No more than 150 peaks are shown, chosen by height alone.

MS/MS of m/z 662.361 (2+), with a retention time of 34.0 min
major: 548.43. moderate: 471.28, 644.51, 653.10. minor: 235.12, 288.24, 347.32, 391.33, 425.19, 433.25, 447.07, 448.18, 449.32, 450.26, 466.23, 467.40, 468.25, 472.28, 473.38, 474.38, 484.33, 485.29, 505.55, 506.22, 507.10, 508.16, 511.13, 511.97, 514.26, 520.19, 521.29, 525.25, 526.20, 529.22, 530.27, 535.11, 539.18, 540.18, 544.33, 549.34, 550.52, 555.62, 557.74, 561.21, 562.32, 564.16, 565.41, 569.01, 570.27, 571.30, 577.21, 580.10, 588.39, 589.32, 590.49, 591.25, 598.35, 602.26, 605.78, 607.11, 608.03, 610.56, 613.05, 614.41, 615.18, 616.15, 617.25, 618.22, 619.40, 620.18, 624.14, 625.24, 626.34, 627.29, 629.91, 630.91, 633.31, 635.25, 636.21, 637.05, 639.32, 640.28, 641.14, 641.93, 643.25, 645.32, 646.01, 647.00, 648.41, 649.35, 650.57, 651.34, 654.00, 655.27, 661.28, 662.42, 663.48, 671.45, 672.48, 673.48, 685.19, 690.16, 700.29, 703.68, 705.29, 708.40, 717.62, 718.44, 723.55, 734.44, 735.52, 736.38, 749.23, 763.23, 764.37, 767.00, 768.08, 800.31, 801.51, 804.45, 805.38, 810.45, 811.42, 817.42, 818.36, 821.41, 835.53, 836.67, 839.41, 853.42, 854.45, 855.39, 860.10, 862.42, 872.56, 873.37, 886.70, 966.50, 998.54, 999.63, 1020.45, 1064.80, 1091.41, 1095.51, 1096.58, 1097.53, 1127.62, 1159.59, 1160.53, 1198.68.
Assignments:
| m/z | ion |
|---|---|
| 471.28 | y4 |
| 570.27 | y5 +V |
| 1095.51 | y10 |
| 548.43 | y10^2 |
| 835.53 | b8-H2O |
| 472.28 | y4 isotope |
| 836.67 | b8-H2O isotope |
| 1096.58 | y10 isotope |
Best hit: EVPPTETVPQVK (0.90)
Calculated monoisotopic mass: 1322.7082 Da | Share of listed intensity explained: 38% | Bonds covered: 3 of 11 | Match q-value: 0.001 | Residues the ladder does not order: E1-V2, P3-T7, P9-K12

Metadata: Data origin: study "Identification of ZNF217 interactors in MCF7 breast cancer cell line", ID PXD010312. Derived from Homo sapiens. MCF7 cells crosslinked and processed for RIME; immunoprecipitation with anti-ZNF217 antibody (Abcam ab48133), on-bead digestion, LC-MS/MS on LTQ Orbitrap. Sample details: strain: MCF7; material: cells; treatment: pull-down with anti-ZNF217 antibody (RIME). Proteins were digested with trypsin. Instrument: LTQ Orbitrap; fragmentation: CID. Low-resolution MS/MS; allow 0.5 m/z on fragment masses.